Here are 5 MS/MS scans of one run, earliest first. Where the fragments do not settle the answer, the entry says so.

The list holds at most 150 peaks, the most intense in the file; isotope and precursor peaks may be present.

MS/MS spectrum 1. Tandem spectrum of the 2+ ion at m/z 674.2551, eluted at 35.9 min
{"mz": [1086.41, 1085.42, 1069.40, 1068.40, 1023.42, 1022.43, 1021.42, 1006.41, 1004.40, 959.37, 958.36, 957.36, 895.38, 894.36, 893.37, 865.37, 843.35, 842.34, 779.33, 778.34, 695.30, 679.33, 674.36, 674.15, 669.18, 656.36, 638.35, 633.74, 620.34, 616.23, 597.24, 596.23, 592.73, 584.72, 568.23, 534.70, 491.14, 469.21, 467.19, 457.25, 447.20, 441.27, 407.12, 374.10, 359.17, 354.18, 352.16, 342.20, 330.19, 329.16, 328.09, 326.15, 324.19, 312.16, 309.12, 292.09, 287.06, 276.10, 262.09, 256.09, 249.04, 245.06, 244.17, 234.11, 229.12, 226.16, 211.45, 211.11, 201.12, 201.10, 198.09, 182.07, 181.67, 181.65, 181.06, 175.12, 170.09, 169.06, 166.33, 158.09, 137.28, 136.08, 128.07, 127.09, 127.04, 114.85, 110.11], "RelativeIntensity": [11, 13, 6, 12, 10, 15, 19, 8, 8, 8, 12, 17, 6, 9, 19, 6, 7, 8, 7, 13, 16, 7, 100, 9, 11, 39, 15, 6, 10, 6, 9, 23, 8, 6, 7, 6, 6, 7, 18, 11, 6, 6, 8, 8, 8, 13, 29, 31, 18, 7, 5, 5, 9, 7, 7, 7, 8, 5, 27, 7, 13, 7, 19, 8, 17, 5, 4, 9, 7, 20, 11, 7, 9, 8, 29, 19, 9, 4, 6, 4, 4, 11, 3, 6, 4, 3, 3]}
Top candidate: not identified

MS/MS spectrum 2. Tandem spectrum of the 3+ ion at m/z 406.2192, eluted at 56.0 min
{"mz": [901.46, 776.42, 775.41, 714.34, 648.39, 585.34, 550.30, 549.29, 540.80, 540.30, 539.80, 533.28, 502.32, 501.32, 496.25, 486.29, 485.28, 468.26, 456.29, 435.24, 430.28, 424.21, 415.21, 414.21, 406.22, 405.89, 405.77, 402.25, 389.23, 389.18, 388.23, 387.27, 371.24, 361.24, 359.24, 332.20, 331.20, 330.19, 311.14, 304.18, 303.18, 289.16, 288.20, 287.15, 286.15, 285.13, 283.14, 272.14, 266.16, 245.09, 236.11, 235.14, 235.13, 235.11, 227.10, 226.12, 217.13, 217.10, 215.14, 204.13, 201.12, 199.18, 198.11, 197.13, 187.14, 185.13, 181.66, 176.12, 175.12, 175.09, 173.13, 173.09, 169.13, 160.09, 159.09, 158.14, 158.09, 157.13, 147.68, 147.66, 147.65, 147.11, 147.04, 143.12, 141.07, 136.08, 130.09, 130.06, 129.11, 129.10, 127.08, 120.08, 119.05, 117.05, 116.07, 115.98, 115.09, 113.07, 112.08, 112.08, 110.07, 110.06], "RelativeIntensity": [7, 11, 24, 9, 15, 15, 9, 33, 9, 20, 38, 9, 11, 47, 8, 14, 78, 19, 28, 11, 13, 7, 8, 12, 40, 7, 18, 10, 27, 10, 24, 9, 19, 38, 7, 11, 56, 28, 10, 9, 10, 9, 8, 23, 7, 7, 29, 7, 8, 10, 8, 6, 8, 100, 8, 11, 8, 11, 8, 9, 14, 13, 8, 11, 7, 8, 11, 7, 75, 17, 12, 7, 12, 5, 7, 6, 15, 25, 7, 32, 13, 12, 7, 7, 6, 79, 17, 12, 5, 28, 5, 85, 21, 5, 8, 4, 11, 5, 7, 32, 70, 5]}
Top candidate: unassigned

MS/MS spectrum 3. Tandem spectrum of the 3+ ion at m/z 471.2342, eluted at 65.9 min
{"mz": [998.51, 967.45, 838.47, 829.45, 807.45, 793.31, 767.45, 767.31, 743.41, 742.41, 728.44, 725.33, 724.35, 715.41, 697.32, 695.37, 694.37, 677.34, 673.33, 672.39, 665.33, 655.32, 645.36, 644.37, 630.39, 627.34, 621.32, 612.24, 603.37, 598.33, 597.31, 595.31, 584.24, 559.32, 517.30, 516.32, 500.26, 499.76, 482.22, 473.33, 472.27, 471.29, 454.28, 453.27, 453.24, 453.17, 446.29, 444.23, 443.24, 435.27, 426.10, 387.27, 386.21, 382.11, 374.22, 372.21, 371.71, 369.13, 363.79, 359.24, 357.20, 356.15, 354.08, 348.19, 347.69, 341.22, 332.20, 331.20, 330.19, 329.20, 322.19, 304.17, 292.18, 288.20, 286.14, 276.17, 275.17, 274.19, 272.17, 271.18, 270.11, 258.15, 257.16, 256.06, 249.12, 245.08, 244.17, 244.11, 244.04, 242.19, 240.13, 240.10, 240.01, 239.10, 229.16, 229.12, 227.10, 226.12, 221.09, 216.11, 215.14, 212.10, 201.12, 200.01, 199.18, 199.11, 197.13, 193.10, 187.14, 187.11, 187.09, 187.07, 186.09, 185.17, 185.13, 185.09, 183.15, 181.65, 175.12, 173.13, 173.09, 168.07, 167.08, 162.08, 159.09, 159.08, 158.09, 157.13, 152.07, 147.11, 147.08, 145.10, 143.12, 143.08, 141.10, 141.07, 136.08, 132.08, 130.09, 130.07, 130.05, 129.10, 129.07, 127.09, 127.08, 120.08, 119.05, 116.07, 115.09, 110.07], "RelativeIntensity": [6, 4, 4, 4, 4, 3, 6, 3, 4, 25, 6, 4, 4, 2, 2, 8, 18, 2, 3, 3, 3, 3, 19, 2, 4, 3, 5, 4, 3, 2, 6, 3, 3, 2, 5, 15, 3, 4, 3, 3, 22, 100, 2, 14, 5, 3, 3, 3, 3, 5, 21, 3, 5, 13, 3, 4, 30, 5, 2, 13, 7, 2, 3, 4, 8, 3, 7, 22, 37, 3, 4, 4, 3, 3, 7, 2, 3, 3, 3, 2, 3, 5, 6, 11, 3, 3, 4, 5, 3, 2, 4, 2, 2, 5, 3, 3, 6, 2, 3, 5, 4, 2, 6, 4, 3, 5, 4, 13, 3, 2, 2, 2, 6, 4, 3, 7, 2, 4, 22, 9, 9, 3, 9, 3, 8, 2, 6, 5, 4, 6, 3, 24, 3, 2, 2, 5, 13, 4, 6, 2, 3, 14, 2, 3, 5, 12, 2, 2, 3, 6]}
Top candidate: no confident match

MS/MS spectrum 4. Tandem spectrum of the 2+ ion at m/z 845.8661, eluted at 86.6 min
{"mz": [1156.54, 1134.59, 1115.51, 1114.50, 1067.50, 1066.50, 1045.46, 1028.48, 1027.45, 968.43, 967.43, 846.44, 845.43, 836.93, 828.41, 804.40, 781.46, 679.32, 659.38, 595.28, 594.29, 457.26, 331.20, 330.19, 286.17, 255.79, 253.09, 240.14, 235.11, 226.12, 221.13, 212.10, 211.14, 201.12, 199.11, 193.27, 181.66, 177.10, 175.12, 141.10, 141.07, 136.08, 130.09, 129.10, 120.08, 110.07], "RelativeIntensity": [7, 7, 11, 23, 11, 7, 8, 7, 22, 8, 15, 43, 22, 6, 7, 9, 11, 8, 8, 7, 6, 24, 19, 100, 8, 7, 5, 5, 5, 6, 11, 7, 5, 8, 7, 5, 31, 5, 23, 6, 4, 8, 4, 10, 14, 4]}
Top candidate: unassigned

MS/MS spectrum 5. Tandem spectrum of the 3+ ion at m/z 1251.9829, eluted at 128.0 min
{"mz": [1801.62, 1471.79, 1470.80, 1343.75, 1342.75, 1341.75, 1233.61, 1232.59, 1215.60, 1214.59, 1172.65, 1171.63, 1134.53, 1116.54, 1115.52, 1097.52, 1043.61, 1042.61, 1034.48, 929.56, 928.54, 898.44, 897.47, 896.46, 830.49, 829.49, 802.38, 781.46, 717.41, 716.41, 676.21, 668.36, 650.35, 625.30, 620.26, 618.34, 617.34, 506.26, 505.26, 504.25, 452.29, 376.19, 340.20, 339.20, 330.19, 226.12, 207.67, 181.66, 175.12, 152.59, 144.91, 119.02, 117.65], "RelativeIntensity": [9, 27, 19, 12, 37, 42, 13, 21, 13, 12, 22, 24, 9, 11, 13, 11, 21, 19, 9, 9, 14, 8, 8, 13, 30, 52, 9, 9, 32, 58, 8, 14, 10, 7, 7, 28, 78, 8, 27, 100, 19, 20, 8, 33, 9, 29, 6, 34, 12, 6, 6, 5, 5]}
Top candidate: GTGVSSDVETTVVPQLLSEIDGVEGLENVIVIGASNR
Estimated probability: 0.90
Theoretical neutral mass: 3752.9320 Da; Intensity explained: 76%; Bond coverage: 12 of 36; Protein: Proteasome-associated ATPase (mpa, P9WQN5); Position in protein: 381-417
Peak annotations: 504.25 [y(5)+]; 617.34 [y(6)+]; 716.41 [y(7)+]; 829.49 [y(8)+]; 1341.75 [y(13)+]; 1342.75 [y(13)+ 13C]; 339.20 [int PQL]; 717.41 [y(7)+ 13C]; 830.49 [y(8)+ 13C]; 226.12 [int PQ]; 618.34 [y(6)+ 13C]; 505.26 [y(5)+ 13C]; 1171.63 [y(11)+]; 1232.59 [b(13)+]; 1043.61 [y(10)+ 13C]; 376.19 [y(3)+]; 1042.61 [y(10)+]; 1470.80 [y(14)+]; 452.29 [int PQLL]; 928.54 [y(9)+]; 668.36 [int PQLLSE]; 1215.60 [b(13)-H2O+ 13C]; 1115.52 [b(12)-H2O+]; 175.12 [y(1)+]; 1343.75 [y(13)+ 13C2]; 1214.59 [b(13)-H2O+]; 1116.54 [b(12)-H2O+ 13C]; 340.20 [int PQL 13C]; 506.26 [y(5)+ 13C2]

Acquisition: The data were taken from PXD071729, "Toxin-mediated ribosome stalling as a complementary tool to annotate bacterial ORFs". Taxonomy: Mycobacterium tuberculosis H37Rv. The enzyme used for digestion was trypsin. Run on Orbitrap Eclipse.